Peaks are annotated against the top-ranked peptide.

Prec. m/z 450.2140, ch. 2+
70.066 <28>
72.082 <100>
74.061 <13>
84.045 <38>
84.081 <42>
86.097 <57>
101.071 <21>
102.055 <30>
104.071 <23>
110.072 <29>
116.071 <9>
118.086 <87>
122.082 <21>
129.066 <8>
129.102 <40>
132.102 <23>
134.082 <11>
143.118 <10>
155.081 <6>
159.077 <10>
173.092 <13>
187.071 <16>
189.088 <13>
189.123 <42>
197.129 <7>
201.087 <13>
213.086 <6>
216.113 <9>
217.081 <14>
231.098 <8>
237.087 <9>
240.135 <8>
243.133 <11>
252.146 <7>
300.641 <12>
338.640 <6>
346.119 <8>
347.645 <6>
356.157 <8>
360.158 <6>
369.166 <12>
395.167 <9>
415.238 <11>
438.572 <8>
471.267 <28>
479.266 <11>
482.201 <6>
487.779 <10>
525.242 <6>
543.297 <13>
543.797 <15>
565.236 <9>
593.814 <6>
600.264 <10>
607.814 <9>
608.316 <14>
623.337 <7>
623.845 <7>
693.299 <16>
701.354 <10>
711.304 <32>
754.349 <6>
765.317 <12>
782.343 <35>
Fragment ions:
118.09	y1
189.12	y2
187.07	b2
395.17	b4
482.20	b5
711.30	b7
356.16	b7++
782.34	b8
565.24	b6-H2O
693.30	b7-H2O
347.65	b7-NH3++
765.32	b8-NH3
159.08	a2
754.35	a8
72.08	imm(V)
74.06	imm(T)
84.05	imm(E-H2O)
101.07	imm(Q)
102.06	imm(E)
110.07	imm(H)
Putative peptide: GEAHSTQAV
ID confidence: almost certain, 98%
Precursor error: -1.1 ppm | Share of listed intensity explained: 46% | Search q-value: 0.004 | Order not fixed by the main ion series: G1-E2, A3-H4, T6-Q7

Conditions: Material from Homo sapiens was analysed. Recorded for this sample: strain: HMy2.C1R transfected with HLA-B*40:02; material: B lymphoblastoid cells; extract: HLA class I-bound peptides (W6/32 immunoaffinity, acid elution). Proteolytic digestion was not part of the sample preparation. The instrument in this experiment was Q Exactive; ions were fragmented by HCD.